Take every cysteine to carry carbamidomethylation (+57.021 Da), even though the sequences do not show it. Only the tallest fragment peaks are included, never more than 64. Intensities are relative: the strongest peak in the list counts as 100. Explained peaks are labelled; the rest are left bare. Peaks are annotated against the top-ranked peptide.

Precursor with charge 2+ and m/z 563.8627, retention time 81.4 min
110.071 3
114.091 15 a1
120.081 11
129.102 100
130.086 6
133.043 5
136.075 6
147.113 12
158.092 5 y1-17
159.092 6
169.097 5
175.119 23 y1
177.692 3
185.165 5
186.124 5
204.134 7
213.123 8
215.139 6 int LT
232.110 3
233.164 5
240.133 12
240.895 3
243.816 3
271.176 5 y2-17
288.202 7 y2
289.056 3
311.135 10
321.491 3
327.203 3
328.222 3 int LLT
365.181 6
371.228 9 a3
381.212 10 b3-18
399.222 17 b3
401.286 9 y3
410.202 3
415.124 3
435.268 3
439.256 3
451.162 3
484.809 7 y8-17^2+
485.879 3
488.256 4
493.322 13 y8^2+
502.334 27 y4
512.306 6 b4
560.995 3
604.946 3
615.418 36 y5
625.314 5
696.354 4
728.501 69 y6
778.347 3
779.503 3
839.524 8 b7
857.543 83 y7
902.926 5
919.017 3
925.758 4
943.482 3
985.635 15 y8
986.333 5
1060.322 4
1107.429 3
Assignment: [Acetyl]-VKELLTLIR [0.99]
Elemental formula: C52H95N13O14
Protein: Peroxisomal acyl-coenzyme A oxidase 1 (ACOX1, Q15067)
Measured neutral mass: 1125.711 Da
Residues the ladder does not order: none

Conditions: The specimen is from Homo sapiens. Experimental condition: clinical group: histologically normal; time: adult; material: kidney; extract: SDS-PAGE gel protein fractionation; method: gel fractionation, LTQ Orbitrap Elite; fraction: 28. Proteins were digested with trypsin. Fragmentation type: HCD.